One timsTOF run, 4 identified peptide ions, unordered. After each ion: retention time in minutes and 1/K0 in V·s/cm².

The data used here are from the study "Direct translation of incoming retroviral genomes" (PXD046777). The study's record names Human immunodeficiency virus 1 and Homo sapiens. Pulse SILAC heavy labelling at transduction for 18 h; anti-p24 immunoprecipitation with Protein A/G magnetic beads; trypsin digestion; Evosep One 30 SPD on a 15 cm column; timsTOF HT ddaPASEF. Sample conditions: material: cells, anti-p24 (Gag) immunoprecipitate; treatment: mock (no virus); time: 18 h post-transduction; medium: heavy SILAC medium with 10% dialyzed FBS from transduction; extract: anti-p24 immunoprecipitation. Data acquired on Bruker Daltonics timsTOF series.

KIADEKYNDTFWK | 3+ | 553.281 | 13.9 min | 0.868
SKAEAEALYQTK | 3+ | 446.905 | 6.8 min | 0.793
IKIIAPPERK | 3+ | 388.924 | 7.9 min | 0.690
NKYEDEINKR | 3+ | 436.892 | 5.0 min | 0.755